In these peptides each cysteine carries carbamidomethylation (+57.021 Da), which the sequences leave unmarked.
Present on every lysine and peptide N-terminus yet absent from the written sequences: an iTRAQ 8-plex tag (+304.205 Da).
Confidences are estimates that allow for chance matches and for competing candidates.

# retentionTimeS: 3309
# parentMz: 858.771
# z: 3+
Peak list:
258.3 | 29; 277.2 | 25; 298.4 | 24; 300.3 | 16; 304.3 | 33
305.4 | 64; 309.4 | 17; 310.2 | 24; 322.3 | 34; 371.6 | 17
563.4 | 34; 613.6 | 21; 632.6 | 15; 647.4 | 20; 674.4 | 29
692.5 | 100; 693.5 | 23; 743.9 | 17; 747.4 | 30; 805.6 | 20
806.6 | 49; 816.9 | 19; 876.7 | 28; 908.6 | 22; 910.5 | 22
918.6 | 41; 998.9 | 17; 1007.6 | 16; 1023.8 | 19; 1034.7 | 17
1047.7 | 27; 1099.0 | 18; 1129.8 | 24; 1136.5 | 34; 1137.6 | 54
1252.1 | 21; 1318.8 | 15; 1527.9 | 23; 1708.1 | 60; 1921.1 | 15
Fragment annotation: 692.5 is y5; 918.6 is y7; 563.4 is y4; 322.3 is y2; 304.3 is y2-H2O; 674.4 is y5-H2O; 876.7 is b5 or b12-H2O²⁺; 1047.7 is y8; 693.5 is y5 isotope; 1527.9 is b10; 805.6 is y6; 1023.8 is b6
Suggested sequence: IESLEFLDEM[+15.9949]ELLEQLM[+15.9949]R
Certainty: 99%
Alternatives: none close
Elemental formula: C105[13C]7H184N25[15N]O38S2
Theoretical neutral mass: 2573.2911 Da
Bonds covered: 7 of 17
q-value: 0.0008
Residues whose order the peaks leave open: I1-F6, L7-M10, Q15-L16, M17-R18

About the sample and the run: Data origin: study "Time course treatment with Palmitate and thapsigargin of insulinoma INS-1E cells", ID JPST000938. The sample originates from Rattus rattus. Conditions of this sample: material: INS-1E insulinoma cells; strain: INS-1E. Peptides were generated by digestion with trypsin. The instrument was LTQ Orbitrap Velos, and the fragmentation method was CID. Fragments were measured at unit resolution, so match them within 0.5 m/z.